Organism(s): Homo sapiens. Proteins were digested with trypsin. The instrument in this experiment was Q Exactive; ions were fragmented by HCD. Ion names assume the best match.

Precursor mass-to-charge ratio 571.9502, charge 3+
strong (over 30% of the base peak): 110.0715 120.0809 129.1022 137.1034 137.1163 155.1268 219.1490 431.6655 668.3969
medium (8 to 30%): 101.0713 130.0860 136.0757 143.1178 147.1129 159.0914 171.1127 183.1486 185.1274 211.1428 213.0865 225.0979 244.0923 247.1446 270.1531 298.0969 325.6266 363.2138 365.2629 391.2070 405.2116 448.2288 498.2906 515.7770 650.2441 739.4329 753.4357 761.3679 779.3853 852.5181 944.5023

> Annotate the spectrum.
y1 +R[Label:13C(6)15N(4)] at 185.1274, y4 +EAL at 498.2906, y6 +GL at 668.3969, y7 +A at 739.4329, y8 +L at 852.5181, b2 +SH at 225.0979, b5 +C[Carbamidomethyl]HQ at 650.2441, b5++ at 325.6266, b7++ +PD at 431.6655, immonium Q at 101.0713, immonium H at 110.0715

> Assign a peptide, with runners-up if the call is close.
SHC[Carbamidomethyl]HQPDLAGLEALR[Label:13C(6)15N(4)] (99%)

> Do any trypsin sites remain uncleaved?
Zero.

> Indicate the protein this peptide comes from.
FLYWCH-type zinc finger-containing protein 1 (FLYWCH1, Q4VC44), residues 655 to 669.

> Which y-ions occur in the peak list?
y1, y4, y6, y7 and y8.

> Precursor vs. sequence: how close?
Expected m/z 571.9503; deviation -0.3 ppm.